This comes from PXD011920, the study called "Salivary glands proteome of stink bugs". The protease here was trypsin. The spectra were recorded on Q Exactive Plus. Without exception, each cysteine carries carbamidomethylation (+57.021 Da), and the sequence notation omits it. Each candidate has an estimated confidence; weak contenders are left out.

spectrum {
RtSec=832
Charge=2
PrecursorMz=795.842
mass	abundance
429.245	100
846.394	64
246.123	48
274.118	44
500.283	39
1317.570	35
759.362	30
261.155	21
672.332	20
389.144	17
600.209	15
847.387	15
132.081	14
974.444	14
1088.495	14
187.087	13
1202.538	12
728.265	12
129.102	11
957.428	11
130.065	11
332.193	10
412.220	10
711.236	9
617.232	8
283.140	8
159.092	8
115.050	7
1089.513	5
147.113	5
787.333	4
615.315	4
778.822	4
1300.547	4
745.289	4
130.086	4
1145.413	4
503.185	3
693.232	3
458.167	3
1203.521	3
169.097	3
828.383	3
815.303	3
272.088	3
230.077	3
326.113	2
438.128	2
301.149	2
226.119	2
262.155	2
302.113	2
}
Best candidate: SWDNNQSSGDAPANK
How sure: confident, 99%
Lower-ranked matches: none in contention
PTMs: none
Theoretical neutral mass: 1589.6706 Da
Explained intensity: 85%
Bonds covered: 13 of 14
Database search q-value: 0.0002
Residues whose order the peaks leave open: S1-W2
Peak identities: 147.11 y(1), 261.16 y(2), 332.19 y(3), 429.25 y(4), 500.28 y(5), 615.32 y(6), 672.33 y(7), 759.36 y(8), 846.39 y(9), 974.44 y(10), 1088.50 y(11), 1202.54 y(12), 1317.57 y(13), 274.12 b(2), 389.14 b(3), 503.19 b(4), 617.23 b(5), 745.29 b(6), 129.10 y(1)-H2O, 130.09 y(1)-NH3, 412.22 y(4)-NH3, 828.38 y(9)-H2O, 957.43 y(10)-NH3, 1300.55 y(13)-NH3, 600.21 b(5)-NH3, 728.27 b(6)-NH3, 1145.41 b(11)-NH3, 246.12 a(2), 787.33 prec-NH3++, 169.10 AP internal, 230.08 DN internal, 283.14 PAN internal, 302.11 WD internal, 159.09 imm W